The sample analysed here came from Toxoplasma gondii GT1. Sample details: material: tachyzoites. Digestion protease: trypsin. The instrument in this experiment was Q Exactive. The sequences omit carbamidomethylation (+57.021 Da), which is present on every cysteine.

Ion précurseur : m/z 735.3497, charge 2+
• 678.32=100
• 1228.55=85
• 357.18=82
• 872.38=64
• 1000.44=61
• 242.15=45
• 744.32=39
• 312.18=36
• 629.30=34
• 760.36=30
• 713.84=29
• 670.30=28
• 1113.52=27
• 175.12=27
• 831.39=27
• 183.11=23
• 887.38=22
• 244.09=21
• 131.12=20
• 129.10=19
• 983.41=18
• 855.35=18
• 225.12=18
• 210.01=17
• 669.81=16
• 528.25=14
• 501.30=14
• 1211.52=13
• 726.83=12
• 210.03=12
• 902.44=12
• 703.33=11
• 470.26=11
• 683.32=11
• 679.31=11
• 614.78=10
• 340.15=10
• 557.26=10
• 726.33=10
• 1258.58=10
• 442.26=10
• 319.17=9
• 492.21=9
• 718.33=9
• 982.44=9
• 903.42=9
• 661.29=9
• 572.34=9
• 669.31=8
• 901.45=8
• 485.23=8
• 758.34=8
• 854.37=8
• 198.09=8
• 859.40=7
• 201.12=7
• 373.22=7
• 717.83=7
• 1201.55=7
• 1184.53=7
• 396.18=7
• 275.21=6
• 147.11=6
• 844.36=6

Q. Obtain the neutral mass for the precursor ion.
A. First m/z − 1.00728, then × 2: 1468.685 Da.

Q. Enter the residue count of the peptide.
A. A total of 12 residues.

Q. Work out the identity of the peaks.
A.
| m/z | ion |
|---|---|
| 175.12 | y1 |
| 312.18 | y2 |
| 528.25 | y4 |
| 629.30 | y5 |
| 744.32 | y6 |
| 872.38 | y7 |
| 1000.44 | y8 |
| 1113.52 | y9 |
| 557.26 | y9^2+ |
| 1228.55 | y10 |
| 614.78 | y10^2+ |
| 242.15 | b2 |
| 357.18 | b3 |
| 470.26 | b4 |
| 854.37 | y7-18 |
| 855.35 | y7-17 |
| 982.44 | y8-18 |
| 983.41 | y8-17 |
| 492.21 | y8-17^2+ |
| 1211.52 | y10-17 |
| 669.81 | y11-18^2+ |
| 670.30 | y11-17^2+ |
| 225.12 | b2-17 |
| 340.15 | b3-17 |
| 442.26 | a4 |
| 726.83 | prec-17^2+ |
| 244.09 | QD internal |
| 485.23 | QDLQ internal |

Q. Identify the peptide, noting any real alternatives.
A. IQDLQQDTSEHR [99%]

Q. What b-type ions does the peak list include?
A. b2, b3 and b4.